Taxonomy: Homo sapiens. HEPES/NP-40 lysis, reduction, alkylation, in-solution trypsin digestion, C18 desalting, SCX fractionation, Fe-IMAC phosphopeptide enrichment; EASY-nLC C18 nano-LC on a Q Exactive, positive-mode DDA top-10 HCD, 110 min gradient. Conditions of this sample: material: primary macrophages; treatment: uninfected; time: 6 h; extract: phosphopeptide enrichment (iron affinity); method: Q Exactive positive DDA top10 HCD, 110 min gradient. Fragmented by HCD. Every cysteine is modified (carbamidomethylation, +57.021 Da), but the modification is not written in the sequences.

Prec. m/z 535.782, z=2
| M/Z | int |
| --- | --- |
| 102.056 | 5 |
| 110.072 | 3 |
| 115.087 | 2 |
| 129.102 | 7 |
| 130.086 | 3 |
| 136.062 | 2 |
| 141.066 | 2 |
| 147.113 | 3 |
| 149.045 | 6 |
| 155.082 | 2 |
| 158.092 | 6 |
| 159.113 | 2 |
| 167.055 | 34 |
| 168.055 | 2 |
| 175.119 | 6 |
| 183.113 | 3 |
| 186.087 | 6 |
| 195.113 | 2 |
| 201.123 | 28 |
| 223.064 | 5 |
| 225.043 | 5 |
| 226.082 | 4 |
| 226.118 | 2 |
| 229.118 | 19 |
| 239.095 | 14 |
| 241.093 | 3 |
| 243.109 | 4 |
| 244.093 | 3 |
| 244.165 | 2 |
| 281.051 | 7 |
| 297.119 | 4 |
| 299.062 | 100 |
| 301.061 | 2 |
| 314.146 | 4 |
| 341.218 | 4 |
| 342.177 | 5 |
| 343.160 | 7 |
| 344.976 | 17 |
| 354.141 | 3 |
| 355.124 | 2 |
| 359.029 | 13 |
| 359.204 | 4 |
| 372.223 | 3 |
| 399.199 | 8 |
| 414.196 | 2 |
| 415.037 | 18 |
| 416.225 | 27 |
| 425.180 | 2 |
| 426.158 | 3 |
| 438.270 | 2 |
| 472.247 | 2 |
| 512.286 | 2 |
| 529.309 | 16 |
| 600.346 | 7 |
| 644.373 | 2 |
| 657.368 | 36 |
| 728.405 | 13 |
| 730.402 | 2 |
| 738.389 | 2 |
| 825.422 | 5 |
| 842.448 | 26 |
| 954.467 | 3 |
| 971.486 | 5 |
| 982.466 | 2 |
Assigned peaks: y1 +R at 175.12, y3 +PS at 359.20, y4 +G at 416.23, y5 +I at 529.31, y6 +A at 600.35, y7 +G at 657.37, y8 +A at 728.41, y9 +N at 842.45, y10 +E at 971.49, b2 +VE at 229.12, b3 +N at 343.16, b4 +A at 414.20, y1-NH3 at 158.09, y3-NH3 at 342.18, y4-NH3 at 399.20, y5-NH3 at 512.29, y9-NH3 at 825.42, y10-NH3 at 954.47, a2 at 201.12, int. GP at 155.08, int. NA at 186.09, int. EN-H2O at 226.08, int. NAG at 243.11, int. EN at 244.09, int. NAGA at 314.15, Imm-E at 102.06
Best candidate: VENAGAIGPSR [99%]
PTMs: none | Share of listed intensity explained: 46% | Bond coverage: 9 of 10 | Organism: Homo sapiens | Order not shown by the fragments: P9-S10